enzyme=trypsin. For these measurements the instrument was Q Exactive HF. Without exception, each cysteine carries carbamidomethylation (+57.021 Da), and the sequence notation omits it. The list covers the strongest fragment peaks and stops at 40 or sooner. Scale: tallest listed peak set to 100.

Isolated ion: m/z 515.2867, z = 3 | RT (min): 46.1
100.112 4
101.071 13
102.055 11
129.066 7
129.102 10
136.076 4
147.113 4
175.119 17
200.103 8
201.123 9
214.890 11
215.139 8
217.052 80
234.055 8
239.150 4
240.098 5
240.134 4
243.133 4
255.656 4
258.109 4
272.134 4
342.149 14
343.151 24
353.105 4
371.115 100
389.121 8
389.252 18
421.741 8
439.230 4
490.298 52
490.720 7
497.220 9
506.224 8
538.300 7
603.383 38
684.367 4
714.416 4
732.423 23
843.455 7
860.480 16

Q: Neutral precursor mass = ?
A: It comes to 1542.838 Da, via (m/z − 1.00728) × 3.

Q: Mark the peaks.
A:
- y1, 175.12
- y3, 389.25
- y4, 490.30
- y5, 603.38
- y6, 732.42
- y7, 860.48
- b6, 684.37
- y6-H2O, 714.42
- y7-NH3, 843.46
- y7-H2O 2+, 421.74
- b2-H2O, 239.15
- b2-NH3, 240.13
- b4-NH3, 439.23
- b5-NH3, 538.30
- a1, 101.07
- Imm-E, 102.06

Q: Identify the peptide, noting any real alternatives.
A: QKAQVEQELTTLR
Probability correct: 99%
Also possible: nothing close

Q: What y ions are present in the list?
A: y1, y3, y4, y5, y6 and y7.